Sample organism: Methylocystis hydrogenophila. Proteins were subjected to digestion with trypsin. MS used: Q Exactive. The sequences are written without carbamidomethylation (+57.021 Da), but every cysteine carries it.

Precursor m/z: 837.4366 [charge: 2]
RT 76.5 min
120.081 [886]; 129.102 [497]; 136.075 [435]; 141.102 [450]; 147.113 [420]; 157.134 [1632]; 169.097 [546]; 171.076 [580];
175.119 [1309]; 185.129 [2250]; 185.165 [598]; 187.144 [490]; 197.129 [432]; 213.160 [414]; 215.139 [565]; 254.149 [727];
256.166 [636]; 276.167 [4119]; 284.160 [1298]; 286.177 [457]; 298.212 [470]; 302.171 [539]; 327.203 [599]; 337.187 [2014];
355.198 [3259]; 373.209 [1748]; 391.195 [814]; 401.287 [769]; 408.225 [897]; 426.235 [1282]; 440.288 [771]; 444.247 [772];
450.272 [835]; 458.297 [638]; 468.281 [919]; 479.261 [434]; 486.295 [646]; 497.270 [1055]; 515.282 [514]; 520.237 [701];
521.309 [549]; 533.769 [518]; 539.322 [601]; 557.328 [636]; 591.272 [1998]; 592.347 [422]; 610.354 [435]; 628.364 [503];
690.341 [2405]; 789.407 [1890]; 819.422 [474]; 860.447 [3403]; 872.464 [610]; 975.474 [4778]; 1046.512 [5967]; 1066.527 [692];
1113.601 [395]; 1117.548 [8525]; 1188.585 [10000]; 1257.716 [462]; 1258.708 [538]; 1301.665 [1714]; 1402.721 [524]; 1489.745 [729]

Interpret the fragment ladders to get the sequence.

With m/z 837.4366 and charge 2+, the precursor has a neutral mass of 1672.859 Da.

y series, read from the C-terminus, starting from water plus a proton (19.018):
y1 175.119: +156.101 = R
y2 276.167: +101.048 = T
y3 391.195: +115.028 = D
y4 520.237: +129.042 = E
y5 591.272: +71.035 = A
y6 690.341: +99.069 = V
y7 789.407: +99.066 = V
y8 860.447: +71.040 = A
y9 975.474: +115.027 = D
y10 1046.512: +71.038 = A
y11 1117.548: +71.036 = A
y12 1188.585: +71.037 = A
y13 1301.665: +113.080 = L/I
y14 1402.721: +101.056 = T
y15 1489.745: +87.024 = S
Remainder from the last y ion to MH+: 184.12 = possibly A + L/I

b series read N-terminus first; origin at a proton (1.007):
b2 185.129: +184.122 = possibly A + L/I
b4 373.209: +188.080 = possibly G + M, or S + T
b5 486.295: +113.086 = L/I
b6 557.328: +71.033 = A
b7 628.364: +71.036 = A

What the steps support is [184.122]STLAAADAVVAEDTR; they leave the rest open. Leu and Ile weigh the same, so both are written L.

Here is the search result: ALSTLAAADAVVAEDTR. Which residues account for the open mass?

- AL: calculated 184.121, observed 184.122
Whole peptide: calculated 1672.863 Da, measured 1672.859.

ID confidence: almost certain, 99%
Peak annotations:
| m/z | ion |
|---|---|
| 175.119 | y1 |
| 276.167 | y2 |
| 391.195 | y3 |
| 520.237 | y4 |
| 591.272 | y5 |
| 690.341 | y6 |
| 789.407 | y7 |
| 860.447 | y8 |
| 975.474 | y9 |
| 1046.512 | y10 |
| 1117.548 | y11 |
| 1188.585 | y12 |
| 1301.665 | y13 |
| 1402.721 | y14 |
| 1489.745 | y15 |
| 185.129 | b2 |
| 373.209 | b4 |
| 486.295 | b5 |
| 557.328 | b6 |
| 628.364 | b7 |
| 254.149 | b3-H2O |
| 355.198 | b4-H2O |
| 468.281 | b5-H2O |
| 539.322 | b6-H2O |
| 610.354 | b7-H2O |
| 157.134 | a2 |
| 458.297 | a5 |
| 187.144 | TL-CO internal |
| 197.129 | TL-H2O internal |
| 215.139 | TL internal |
| 256.166 | LAA internal |
| 284.160 | LST-H2O internal |
| 286.177 | TLA internal |
| 302.171 | LST internal |
| 327.203 | LAAA internal |